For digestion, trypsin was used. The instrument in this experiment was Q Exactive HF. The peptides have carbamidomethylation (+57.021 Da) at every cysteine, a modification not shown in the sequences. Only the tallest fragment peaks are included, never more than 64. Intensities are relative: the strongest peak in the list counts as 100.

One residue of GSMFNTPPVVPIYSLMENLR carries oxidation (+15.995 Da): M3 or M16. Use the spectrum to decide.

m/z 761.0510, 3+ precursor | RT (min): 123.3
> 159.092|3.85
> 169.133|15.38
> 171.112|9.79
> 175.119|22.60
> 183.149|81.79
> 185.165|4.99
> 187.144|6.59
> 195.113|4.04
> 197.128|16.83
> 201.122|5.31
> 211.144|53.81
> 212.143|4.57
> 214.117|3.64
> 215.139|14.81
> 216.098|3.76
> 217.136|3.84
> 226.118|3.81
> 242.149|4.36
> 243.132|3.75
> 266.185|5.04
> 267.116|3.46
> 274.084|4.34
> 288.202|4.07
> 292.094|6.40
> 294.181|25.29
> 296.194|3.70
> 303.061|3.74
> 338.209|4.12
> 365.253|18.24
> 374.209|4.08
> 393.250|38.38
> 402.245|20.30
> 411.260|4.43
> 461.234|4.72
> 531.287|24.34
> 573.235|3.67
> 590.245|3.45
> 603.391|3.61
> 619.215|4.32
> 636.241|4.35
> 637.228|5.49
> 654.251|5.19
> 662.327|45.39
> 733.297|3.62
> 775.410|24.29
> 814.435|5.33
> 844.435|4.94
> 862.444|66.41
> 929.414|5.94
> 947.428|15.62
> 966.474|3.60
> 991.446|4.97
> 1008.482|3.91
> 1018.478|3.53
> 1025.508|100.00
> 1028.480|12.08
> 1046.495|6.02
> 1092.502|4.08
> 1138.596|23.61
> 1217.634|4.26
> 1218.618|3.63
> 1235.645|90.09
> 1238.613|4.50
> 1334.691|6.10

Compatible with y7 at 862.444, y8 at 1025.508 and y10 at 1235.645: M3. Not compatible: M16. The modification resides on M3; written in full, GSM[Oxidation]FNTPPVVPIYSLMENLR.

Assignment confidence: 99%
Identified fragments:
mz,ion
169.133,int PV-CO
175.119,y1
183.149,int PI-CO
195.113,int PP
197.128,int PV
201.122,int SL
211.144,int PI
216.098,int NT
274.084,b3-H2O
288.202,y2
292.094,b3
294.181,int PPV
296.194,int PVV
374.209,int PIY
393.250,int PPVV
402.245,y3
531.287,y4
636.241,b6-H2O
637.228,b6-NH3
654.251,b6
662.327,y5
733.297,b7-H2O
775.410,y6
844.435,y7-H2O
862.444,y7
929.414,b9-H2O
947.428,b9
1008.482,y8-NH3
1025.508,y8
1028.480,b10-H2O
1046.495,b10
1138.596,y9
1217.634,y10-H2O
1218.618,y10-NH3
1235.645,y10
1238.613,b12-H2O